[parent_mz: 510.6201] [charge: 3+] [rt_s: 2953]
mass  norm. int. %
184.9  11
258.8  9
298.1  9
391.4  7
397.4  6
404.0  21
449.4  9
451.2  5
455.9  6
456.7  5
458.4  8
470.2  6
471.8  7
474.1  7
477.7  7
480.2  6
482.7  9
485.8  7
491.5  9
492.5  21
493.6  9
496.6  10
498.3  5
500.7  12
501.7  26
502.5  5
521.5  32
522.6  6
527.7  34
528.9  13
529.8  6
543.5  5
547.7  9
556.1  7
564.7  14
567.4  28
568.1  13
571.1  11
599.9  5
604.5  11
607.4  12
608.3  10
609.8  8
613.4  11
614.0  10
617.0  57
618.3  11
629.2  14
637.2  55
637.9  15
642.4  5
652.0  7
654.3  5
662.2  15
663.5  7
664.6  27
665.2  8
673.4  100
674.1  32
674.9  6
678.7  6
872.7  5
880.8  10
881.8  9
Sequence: ALIVTAEKDDTVVR (high)
PTMs: none
Calculated mass: 1528.8461 Da
Precursor error: -5.0 ppm
Matched intensity: 27%
Bond coverage: 6 of 13
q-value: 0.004
Protein: Large ribosomal subunit protein uL4 (rplD, A0A4P9C855)
Location: 151-164
Organism: Eubacterium maltosivorans
Explained peaks: 298.1 = b3; 397.4 = b4; 449.4 = y12+++; 498.3 = b5; 567.4 = y10++; 617.0 = y11++; 629.2 = b12++; 673.4 = y12++; 678.7 = b13++

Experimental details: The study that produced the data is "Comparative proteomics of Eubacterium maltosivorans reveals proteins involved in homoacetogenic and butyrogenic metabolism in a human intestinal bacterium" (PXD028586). The sample was taken from Eubacterium maltosivorans. Experimental condition: material: cells; time: late exponential phase. Digestion: trypsin. The instrument in this experiment was LTQ Orbitrap; ions were fragmented by CID. Fragments were measured at unit resolution, so match them within 0.5 m/z.